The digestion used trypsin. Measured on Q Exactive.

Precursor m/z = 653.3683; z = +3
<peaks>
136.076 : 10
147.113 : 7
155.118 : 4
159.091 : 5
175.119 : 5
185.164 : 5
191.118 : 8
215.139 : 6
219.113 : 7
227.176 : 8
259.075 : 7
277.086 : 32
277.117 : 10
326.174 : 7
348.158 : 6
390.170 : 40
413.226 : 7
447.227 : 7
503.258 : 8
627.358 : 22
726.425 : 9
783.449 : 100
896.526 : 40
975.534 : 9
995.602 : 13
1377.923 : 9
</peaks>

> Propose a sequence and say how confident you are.
M[+15.9949]ELLIAFEVIGVTLHTR (confidence 0.99)

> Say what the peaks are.
175.119 y_1, 191.118 int. AF-CO, 215.139 int. TL, 219.113 int. AF, 227.176 int. LL, 259.075 b_2-H2O, 277.086 b_2, 277.117 int. FE, 326.174 b_3-CH4SO, 348.158 int. AFE, 390.170 b_3, 413.226 y_3, 447.227 int. AFEV, 503.258 b_4, 627.358 y_5, 726.425 y_6, 783.449 y_7, 896.526 y_8, 995.602 y_9

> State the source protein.
Integrin alpha-3 (Itga3, Q62470), residues 716 to 732.